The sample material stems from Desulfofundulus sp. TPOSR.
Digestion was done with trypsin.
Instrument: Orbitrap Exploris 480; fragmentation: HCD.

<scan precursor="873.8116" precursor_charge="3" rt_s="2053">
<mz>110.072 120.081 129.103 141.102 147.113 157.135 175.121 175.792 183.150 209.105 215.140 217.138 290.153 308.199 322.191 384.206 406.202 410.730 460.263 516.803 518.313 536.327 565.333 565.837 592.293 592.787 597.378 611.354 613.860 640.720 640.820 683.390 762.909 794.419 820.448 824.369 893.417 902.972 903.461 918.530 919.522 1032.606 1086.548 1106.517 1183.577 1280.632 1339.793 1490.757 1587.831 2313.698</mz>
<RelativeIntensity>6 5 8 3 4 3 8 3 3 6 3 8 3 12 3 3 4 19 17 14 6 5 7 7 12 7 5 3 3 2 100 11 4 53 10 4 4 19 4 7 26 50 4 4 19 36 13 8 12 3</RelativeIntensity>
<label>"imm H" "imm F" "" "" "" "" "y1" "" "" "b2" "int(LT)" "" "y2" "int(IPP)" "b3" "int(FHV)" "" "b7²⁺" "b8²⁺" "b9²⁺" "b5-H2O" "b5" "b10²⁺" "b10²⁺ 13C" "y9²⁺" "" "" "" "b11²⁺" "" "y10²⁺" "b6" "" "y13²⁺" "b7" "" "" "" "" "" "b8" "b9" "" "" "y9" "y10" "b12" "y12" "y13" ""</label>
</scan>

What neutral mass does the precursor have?
Neutral mass: 2618.413 Da; formula: (m/z − 1.00728) × 3.

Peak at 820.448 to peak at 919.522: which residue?
A gap of 99.074 fits valine (V), residue mass 99.068.

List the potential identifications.
AHLTIFHVIPPLPPYVNKYEDR (near certain)

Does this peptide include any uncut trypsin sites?
Missed cleavage count: 1; located after K18.

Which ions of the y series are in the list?
y1, y2, y9, y10, y12 and y13.

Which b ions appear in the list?
b2, b3, b5, b6, b7, b8, b9, b10, b11 and b12.